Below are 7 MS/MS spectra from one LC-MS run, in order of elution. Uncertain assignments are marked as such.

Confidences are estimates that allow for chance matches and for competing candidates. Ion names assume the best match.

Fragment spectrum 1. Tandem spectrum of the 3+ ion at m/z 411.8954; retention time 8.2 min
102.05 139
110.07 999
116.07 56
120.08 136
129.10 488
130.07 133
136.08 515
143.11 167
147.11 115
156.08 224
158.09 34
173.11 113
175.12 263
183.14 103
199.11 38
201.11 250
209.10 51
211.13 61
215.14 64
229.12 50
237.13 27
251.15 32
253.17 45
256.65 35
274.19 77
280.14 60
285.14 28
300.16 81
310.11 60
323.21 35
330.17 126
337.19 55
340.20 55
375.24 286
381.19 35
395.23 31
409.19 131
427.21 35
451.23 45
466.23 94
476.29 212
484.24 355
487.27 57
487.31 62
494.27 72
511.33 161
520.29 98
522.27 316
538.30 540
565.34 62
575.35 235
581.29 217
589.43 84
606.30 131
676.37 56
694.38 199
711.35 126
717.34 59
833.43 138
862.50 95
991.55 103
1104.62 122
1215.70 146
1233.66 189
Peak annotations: 102.05 imm(E), 136.08 imm(Y), 158.09 y1-NH3, 175.12 y1, 274.19 y2, 337.19 b3-H2O, 375.24 y3, 466.23 b4-H2O, 484.24 b4, 520.29 y4-H2O, 538.30 y4, 581.29 b5, 676.37 b6-H2O, 694.38 b6
Match: KPEEPLYTVR isolated at M+2, probability 99%
Mods: none
Elemental formula: C56H90N14O17
Calculated monoisotopic mass: 1230.6608 Da
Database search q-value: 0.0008

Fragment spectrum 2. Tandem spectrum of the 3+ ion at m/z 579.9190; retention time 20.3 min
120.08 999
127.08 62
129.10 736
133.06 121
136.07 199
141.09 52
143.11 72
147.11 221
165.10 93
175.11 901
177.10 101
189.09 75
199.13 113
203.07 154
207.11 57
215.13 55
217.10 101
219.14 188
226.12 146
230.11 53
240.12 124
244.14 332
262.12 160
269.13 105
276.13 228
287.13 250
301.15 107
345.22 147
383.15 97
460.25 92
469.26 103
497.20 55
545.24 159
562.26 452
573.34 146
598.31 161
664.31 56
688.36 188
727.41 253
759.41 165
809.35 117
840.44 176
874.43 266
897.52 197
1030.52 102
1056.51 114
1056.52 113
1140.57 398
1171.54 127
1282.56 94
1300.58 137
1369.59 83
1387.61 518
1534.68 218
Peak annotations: 120.08 imm(F), 203.07 b2, 469.26 y3, 598.31 y4, 840.44 y6, 1056.51 y8, 1171.54 y9, 1282.56 y10-H2O, 1300.58 y10, 1369.59 y11-H2O, 1387.61 y11, 1534.68 y12
Match: SDFSEDSENKEFFR isolated at M+1, probability 99%
Mods: none
Elemental formula: C75H105N19O29
Calculated monoisotopic mass: 1735.7326 Da
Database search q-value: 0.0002

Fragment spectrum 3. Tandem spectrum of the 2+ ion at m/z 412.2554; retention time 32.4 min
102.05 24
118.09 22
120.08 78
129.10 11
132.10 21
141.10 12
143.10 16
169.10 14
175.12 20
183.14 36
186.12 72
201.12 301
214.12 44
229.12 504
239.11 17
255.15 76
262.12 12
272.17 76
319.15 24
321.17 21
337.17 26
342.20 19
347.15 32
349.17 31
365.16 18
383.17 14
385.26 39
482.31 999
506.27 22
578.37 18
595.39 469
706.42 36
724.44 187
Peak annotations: 175.12 y1, 201.12 a2, 229.12 b2, 255.15 y2-NH3, 272.17 y2, 385.26 y3, 578.37 y5-NH3, 595.39 y5
Match: DLPLIPR, probability 30% or DIPLLPR, probability 30% or DLLPIPR, probability 30%

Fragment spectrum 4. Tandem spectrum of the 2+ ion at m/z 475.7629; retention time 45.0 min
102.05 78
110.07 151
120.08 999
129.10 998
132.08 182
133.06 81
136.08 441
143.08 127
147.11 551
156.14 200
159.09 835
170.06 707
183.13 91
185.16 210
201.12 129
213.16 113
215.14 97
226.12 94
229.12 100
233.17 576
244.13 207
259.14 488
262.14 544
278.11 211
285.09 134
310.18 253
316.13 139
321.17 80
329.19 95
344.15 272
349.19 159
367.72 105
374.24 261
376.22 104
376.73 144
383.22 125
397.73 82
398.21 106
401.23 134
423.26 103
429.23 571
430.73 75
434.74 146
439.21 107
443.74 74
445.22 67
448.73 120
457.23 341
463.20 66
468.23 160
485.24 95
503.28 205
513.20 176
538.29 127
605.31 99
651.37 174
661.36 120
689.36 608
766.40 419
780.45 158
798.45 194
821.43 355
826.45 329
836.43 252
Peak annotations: 102.05 imm(E), 120.08 imm(F), 129.10 y1-H2O, 147.11 y1, 159.09 imm(W), 233.17 a2, 244.13 y2-NH3, 374.24 y3, 429.23 b3-H2O, 463.20 int FWE, 503.28 y4, 689.36 b5, 836.43 y6
Match: LFWELNK isolated at M+1, probability 95%
Mods: none
Elemental formula: C47H68N10O11
Calculated monoisotopic mass: 948.5069 Da
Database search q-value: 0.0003

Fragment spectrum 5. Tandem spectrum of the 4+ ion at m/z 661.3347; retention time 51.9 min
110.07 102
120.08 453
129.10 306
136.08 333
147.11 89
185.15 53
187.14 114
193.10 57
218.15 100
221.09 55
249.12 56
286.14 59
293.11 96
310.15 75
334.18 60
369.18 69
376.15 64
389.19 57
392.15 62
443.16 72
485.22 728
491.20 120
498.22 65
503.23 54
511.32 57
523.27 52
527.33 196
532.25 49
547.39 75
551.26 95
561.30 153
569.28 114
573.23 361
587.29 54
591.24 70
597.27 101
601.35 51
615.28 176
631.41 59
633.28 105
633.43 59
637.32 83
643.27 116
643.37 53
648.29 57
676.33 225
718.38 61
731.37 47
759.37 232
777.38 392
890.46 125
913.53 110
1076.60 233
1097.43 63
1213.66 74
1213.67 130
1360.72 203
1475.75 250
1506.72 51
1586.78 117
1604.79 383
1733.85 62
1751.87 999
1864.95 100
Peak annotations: 110.07 imm(H), 120.08 imm(F), 129.10 y1-H2O, 136.08 imm(Y), 147.11 y1, 218.15 y2, 293.11 int YE, 389.19 b7²⁺, 561.30 b5, 676.33 b6, 759.37 b7-H2O, 777.38 b7, 890.46 b8, 913.53 y8, 1076.60 y9, 1213.66 y10, 1360.72 y11, 1475.75 y12, 1586.78 y13-H2O, 1604.79 y13, 1733.85 y14-H2O, 1751.87 y14, 1864.95 y15
Match: KEFGVDTIFEDFHYEEKPLVAK isolated at M+1, probability 99%
Mods: none
Elemental formula: C124H181N27O37
Calculated monoisotopic mass: 2640.3112 Da
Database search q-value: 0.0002

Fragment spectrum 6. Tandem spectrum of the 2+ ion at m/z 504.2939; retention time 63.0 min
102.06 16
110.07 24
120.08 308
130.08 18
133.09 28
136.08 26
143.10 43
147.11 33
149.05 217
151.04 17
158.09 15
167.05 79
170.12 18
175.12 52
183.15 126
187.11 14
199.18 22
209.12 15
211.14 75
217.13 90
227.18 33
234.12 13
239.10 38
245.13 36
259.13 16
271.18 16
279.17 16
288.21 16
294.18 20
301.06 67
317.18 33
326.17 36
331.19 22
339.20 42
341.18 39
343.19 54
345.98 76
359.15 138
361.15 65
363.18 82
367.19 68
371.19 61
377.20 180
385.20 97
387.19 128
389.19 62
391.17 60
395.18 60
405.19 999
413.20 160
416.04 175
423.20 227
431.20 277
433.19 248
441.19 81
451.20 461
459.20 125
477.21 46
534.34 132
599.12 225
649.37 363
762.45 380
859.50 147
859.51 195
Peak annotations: 120.08 imm(F), 158.09 y1-NH3, 175.12 y1, 217.13 a2, 245.13 b2, 271.18 y2-NH3, 288.21 y2, 326.17 int PLD, 534.34 y4, 649.37 y5, 762.45 y6, 859.50 y7
Match: FPLDFVLR isolated at M+1, probability 99%
Mods: none
Elemental formula: C50H75N11O11
Calculated monoisotopic mass: 1005.5648 Da
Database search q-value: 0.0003

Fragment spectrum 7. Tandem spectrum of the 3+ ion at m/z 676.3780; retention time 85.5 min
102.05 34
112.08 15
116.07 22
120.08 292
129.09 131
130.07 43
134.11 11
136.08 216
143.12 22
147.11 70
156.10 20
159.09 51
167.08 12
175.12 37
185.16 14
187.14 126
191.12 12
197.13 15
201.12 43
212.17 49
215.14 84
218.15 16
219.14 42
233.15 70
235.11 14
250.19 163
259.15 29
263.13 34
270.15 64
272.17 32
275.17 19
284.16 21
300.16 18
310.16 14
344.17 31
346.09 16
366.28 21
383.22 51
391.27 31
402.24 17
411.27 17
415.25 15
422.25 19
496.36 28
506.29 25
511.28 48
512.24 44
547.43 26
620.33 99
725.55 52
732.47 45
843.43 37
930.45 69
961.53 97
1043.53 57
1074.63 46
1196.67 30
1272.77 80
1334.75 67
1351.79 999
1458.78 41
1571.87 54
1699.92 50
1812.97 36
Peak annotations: 102.05 imm(E), 120.08 imm(F), 175.12 y1, 187.14 a2, 197.13 b2-H2O, 215.14 b2, 272.17 y2, 930.45 y8, 1043.53 y9, 1699.92 y15, 1812.97 y16
Match: TLITSLLELLSHGETFPR, probability 55% or something else, probability 45%

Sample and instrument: Protein cleavage by trypsin.